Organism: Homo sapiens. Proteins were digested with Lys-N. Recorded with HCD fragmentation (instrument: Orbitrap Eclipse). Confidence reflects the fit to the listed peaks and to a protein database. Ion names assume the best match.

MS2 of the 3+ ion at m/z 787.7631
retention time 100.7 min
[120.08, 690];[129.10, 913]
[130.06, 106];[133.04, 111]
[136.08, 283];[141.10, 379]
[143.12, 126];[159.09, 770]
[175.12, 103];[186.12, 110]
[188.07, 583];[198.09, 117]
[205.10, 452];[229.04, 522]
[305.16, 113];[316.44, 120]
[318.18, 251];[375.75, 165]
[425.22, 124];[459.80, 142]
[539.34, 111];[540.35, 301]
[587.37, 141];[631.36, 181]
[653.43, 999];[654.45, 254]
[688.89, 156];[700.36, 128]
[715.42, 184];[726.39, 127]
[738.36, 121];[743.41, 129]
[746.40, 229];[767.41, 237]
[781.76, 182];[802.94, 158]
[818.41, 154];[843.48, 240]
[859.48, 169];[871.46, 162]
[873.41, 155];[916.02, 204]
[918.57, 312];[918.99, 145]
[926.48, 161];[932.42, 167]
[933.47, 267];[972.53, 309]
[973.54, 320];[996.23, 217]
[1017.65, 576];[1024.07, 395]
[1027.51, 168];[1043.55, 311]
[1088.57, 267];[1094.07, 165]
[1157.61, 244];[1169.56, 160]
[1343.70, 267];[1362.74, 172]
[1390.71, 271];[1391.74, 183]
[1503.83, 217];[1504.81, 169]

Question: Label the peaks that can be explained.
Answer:
120.08 immonium F
186.12 b2
318.18 int(IFG)
631.36 y11++
688.89 y12++
700.36 b13++
746.40 y13++
781.76 precursor-H2O+++
802.94 y14++
859.48 y15++
916.02 y16++
973.54 y17++
1024.07 y18++
1088.57 y19++
1169.56 b11-H2O

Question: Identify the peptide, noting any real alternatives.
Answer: GKETDLLLDDSLVSIFGNRRL, probability 99%

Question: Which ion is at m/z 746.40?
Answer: The identity of the m/z 746.40 peak is y13++: the last 13 residues (DDSLVSIFGNRRL), charge 2+.

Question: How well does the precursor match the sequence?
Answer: Against the calculated m/z of 787.7639, the error is -1.1 ppm.